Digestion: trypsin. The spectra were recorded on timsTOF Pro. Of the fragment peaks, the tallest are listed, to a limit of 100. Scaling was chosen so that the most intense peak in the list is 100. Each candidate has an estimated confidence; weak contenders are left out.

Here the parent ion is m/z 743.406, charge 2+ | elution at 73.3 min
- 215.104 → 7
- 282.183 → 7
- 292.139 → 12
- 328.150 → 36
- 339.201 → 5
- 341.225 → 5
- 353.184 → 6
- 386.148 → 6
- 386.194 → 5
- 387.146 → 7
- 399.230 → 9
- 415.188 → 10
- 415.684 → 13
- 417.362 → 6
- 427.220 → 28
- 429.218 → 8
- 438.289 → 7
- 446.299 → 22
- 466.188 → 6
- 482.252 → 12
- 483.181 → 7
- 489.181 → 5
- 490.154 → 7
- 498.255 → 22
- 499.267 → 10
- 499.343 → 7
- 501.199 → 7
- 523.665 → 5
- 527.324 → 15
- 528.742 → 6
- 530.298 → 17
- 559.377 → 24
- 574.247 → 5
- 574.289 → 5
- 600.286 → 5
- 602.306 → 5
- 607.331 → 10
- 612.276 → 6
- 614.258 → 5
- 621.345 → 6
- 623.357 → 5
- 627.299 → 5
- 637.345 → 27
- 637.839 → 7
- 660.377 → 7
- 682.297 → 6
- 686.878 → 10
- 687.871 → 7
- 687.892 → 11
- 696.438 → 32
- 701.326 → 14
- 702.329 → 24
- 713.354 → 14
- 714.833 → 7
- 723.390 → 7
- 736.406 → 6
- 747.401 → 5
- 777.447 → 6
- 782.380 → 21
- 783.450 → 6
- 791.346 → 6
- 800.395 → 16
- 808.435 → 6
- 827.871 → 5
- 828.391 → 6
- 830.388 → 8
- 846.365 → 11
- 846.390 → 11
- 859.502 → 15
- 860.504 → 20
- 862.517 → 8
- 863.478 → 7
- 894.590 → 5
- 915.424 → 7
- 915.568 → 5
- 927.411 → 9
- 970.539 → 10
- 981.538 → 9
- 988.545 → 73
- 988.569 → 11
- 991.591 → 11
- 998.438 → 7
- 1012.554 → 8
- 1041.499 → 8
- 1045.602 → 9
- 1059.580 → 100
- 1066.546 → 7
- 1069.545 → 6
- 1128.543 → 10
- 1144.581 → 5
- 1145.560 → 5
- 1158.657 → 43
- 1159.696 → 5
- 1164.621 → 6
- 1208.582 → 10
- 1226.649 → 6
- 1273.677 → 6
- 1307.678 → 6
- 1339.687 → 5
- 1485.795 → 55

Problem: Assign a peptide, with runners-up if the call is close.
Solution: [Acetyl]-AVDVAEYHLSVIK, probability 0.99

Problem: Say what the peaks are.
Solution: internal VD at 215.104 | b3 at 328.150 | b4 at 427.220 | y4 at 446.299 | b5 at 498.255 | y9 2+ at 530.298 | y5 at 559.377 | b6 at 627.299 | y11 2+ at 637.345 | y12 2+ at 686.878 | y6 at 696.438 | y7 at 859.502 | b8 at 927.411 | y8-H2O at 970.539 | y8 at 988.545 | y9 at 1059.580 | y10 at 1158.657 | b11-H2O at 1208.582 | y11 at 1273.677 | b12 at 1339.687 | prec at 1485.795

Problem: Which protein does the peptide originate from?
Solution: Synaptotagmin-12 (SYT12, Q8IV01), residues 2 to 14.

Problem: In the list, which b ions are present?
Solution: b3, b4, b5, b6, b8 and b12.

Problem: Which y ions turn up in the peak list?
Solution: y4, y5, y6, y7, y8, y9, y10, y11 and y12.

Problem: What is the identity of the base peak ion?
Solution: It is y9 at m/z 1059.580: the last 9 residues (AEYHLSVIK), charge 1+.